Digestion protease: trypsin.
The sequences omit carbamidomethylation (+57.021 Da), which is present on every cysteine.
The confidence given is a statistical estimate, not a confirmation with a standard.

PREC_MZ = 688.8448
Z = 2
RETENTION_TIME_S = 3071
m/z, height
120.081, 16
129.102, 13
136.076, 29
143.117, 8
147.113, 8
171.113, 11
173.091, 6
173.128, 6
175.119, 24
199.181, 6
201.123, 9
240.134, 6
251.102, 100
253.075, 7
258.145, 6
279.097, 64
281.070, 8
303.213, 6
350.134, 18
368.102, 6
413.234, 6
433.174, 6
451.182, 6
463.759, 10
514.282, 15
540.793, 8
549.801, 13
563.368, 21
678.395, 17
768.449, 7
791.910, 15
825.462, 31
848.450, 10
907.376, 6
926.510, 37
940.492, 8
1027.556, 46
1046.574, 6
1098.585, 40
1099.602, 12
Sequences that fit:
1) DYATTFDFLKR: almost certain, 99%
Cleavages seen: 8 of 10
Precursor neutral mass: 1375.675 Da
Fragment ions: 175.119 [y1] | 303.213 [y2] | 563.368 [y4] | 678.395 [y5] | 825.462 [y6] | 413.234 [y6++] | 926.510 [y7] | 463.759 [y7++] | 1027.556 [y8] | 514.282 [y8++] | 1098.585 [y9] | 549.801 [y9++] | 279.097 [b2] | 350.134 [b3] | 451.182 [b4] | 540.793 [y9-H2O++] | 433.174 [b4-H2O] | 251.102 [a2] | 173.091 [AT internal] | 120.081 [immonium F] | 136.076 [immonium Y]